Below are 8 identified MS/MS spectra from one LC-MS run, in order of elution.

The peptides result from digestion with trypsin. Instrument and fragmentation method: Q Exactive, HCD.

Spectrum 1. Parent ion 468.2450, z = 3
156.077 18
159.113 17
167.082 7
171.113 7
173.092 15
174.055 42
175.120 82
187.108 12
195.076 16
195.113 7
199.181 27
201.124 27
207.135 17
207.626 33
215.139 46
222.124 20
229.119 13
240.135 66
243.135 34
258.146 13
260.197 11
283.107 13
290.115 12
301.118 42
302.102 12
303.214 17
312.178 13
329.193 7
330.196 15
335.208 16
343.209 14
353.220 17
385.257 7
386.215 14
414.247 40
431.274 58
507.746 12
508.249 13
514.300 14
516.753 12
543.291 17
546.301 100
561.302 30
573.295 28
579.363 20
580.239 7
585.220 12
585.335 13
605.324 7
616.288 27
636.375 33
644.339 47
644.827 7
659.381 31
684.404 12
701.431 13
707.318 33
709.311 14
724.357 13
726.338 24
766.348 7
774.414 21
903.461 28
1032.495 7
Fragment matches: 175.120: y1 +R; 303.214: y2 +K; 431.274: y3 +Q; 546.301: y4 +D; 659.381: y5 +I; 330.196: y5^2; 774.414: y6 +D; 903.461: y7 +E; 1032.495: y8 +E; 516.753: y8^2; 573.295: y9^2 +L; 258.146: b2 +EK; 414.247: y3-NH3; 207.626: y3-NH3^2; 507.746: y8-H2O^2; 240.135: b2-H2O; 353.220: b3-H2O; 726.338: b6-H2O; 201.124: int DI-CO; 215.139: int LE-CO; 229.119: int DI; 243.135: int LE; 508.249: y8-H2O^2+i
Interpretation: EKLEEDIDQKR
Confidence: 99%

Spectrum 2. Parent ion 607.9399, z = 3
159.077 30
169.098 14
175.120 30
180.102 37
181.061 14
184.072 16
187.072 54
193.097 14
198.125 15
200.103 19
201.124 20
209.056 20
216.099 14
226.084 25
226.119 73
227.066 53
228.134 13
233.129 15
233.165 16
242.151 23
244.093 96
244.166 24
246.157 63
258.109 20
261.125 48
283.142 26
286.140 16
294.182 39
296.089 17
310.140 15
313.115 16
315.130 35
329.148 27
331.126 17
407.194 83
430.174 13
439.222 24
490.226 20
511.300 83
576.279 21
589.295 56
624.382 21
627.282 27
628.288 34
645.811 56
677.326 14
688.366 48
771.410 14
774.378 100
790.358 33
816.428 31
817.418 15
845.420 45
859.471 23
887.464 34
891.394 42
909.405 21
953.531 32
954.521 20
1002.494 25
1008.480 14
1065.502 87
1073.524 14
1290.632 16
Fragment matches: 439.222: y3 +YEK; 576.279: y4 +H; 677.326: y5 +T; 774.378: y6 +P; 845.420: y7 +A; 1008.480: y8 +Y; 1065.502: y9 +G; 645.811: y11^2 +PQ; 244.093: b2 +DQ; 331.126: b3 +S; 226.084: b2-H2O; 227.066: b2-NH3; 313.115: b3-H2O; 216.099: a2; 283.142: int PQG; 430.174: int HYE
Interpretation: DQSSNPQGYAPTHYEK
Confidence: 99%

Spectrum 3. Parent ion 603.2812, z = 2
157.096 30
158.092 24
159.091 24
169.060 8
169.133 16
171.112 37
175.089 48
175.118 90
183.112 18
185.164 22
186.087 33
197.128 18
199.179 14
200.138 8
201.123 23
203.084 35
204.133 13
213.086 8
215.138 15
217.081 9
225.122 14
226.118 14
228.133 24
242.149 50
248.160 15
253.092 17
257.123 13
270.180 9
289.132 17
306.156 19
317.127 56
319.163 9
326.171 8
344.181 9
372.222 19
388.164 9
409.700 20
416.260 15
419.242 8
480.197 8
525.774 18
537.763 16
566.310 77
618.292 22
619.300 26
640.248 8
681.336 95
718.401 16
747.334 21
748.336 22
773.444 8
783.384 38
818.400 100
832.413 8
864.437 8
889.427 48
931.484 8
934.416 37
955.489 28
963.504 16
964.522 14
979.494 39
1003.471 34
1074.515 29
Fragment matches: 175.118: y1 +R; 306.156: y2 +M; 419.242: y3 +I; 566.310: y4 +F; 681.336: y5 +D; 818.400: y6 +H; 409.700: y6^2; 889.427: y7 +A; 1003.471: y8 +N; 1074.515: y9 +A; 537.763: y9^2; 203.084: b2 +MA; 317.127: b3 +N; 388.164: b4 +A; 640.248: b6 +HD; 158.092: y1-NH3; 175.089: a2; 289.132: a3; 186.087: int AN; 253.092: int HD; 257.123: int ANA
Interpretation: MANAHDFIMR
Confidence: 99%

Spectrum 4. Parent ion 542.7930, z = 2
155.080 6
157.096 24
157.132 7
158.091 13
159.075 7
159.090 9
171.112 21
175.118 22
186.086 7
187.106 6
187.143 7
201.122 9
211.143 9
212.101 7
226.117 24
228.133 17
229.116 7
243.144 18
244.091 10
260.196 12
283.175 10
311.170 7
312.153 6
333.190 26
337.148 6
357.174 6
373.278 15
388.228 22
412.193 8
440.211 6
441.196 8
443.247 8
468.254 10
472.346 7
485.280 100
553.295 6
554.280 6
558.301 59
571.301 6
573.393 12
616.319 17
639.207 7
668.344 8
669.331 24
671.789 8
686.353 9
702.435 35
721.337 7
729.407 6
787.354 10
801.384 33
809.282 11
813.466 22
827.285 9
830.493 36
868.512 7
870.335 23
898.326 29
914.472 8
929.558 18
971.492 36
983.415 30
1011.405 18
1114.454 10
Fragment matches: 333.190: y2 +WK; 558.301: y4 +PQ; 686.353: y5 +Q; 801.384: y6 +D; 914.472: y7 +I; 971.492: y8 +G; 171.112: b2 +LG; 669.331: y5-NH3; 357.174: int IDQ; 412.193: int PQW; 159.090: imm(W)
Interpretation: LGIDQPQWK
Confidence: 99%

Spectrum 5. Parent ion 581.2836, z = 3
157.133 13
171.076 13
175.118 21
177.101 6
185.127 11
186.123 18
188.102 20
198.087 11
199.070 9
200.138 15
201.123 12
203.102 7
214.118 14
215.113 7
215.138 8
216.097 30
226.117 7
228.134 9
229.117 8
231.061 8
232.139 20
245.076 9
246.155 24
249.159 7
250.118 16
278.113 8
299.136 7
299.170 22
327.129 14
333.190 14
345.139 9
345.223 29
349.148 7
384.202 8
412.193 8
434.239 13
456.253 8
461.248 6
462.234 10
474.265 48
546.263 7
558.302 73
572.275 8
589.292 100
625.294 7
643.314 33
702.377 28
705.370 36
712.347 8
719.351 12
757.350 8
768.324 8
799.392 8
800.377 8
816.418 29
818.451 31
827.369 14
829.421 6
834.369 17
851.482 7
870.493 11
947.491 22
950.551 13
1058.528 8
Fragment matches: 175.118: y1 +R; 232.139: y2 +G; 345.223: y3 +I; 474.265: y4 +E; 589.292: y5 +D; 702.377: y6 +I; 816.418: y7 +N; 185.127: b2 +LA; 299.170: b3 +N; 462.234: b4 +Y; 625.294: b5 +Y; 215.113: y2-NH3; 456.253: y4-H2O; 799.392: y7-NH3; 157.133: a2; 434.239: a4; 349.148: int ANY
Interpretation: LANYYSDVNIDEIGR
Confidence: 99%

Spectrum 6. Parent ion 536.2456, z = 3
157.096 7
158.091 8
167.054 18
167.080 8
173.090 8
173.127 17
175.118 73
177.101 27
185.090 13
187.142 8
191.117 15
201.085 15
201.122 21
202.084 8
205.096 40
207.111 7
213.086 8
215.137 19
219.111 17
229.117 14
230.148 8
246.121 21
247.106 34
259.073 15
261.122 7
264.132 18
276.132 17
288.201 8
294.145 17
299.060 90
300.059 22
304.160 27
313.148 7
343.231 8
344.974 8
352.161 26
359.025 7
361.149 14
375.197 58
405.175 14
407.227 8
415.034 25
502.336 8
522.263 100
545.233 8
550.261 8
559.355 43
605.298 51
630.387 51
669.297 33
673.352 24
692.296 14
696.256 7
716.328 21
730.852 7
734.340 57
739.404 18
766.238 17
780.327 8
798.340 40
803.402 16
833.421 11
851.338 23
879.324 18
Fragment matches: 175.118: y1 +R; 304.160: y2 +E; 375.197: y3 +A; 522.263: y4 +F; 669.297: y5 +M[+15.9949]; 798.340: y6 +E; 205.096: b2 +FG; 352.161: b3 +F; 158.091: y1-NH3; 605.298: y5-CH4SO; 734.340: y6-CH4SO; 780.327: y6-H2O; 692.296: b7-H2O; 177.101: a2; 276.132: int GFA; 405.175: int GFAE
Interpretation: FGFAEGTVEM[+15.9949]FAER
Confidence: 99%

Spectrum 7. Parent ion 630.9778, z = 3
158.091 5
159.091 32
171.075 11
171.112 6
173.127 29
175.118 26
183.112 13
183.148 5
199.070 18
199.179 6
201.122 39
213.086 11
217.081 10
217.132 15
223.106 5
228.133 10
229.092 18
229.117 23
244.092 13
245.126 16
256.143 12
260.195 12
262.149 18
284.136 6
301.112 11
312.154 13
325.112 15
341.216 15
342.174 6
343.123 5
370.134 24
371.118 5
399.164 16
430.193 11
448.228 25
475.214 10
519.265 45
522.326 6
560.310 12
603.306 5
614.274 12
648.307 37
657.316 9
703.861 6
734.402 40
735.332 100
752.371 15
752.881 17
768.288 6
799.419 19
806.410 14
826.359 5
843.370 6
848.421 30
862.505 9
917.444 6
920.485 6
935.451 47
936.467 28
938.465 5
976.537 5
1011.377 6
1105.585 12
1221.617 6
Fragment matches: 175.118: y1 +R; 262.149: y2 +S; 448.228: y3 +W; 519.265: y4 +A; 648.307: y5 +E; 735.332: y6 +S; 848.421: y7 +L; 935.451: y8 +S; 229.117: b2 +VE; 430.193: b4 +NS; 657.316: b6 +LN; 158.091: y1-NH3; 245.126: y2-NH3; 917.444: y8-H2O; 826.359: b8-NH3; 201.122: a2; 171.112: int GL; 199.070: int SE-H2O; 217.081: int SE; 228.133: int LN; 244.092: int EN; 301.112: int NEG; 159.091: imm(W)
Interpretation: VENSLNEGLSLSEAWSR
Confidence: 99%

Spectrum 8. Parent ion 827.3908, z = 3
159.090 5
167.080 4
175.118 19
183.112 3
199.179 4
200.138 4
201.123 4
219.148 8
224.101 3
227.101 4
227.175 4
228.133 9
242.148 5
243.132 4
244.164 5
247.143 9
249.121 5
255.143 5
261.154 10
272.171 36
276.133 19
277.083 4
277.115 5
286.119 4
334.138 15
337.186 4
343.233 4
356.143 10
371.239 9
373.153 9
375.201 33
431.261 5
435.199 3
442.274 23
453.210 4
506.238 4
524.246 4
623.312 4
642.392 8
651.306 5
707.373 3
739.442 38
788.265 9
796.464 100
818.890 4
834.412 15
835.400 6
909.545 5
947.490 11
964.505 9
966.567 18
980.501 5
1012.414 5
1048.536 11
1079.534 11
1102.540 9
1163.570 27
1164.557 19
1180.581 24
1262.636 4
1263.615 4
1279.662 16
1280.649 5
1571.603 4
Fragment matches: 175.118: y1 +R; 272.171: y2 +P; 371.239: y3 +V; 442.274: y4 +A; 642.392: y6 +SI; 739.442: y7 +P; 796.464: y8 +G; 909.545: y9 +I; 966.567: y10 +G; 1012.414: b10; 1571.603: b15; 255.143: y2-NH3; 228.133: int VAG; 242.148: int AVA; 276.133: int GFA; 356.143: int PEE; 375.201: int GFAV
Interpretation: FDGFAVAGC[+57.0215]SPEEM[+15.9949]GIGPSIAVPR
Confidence: 90%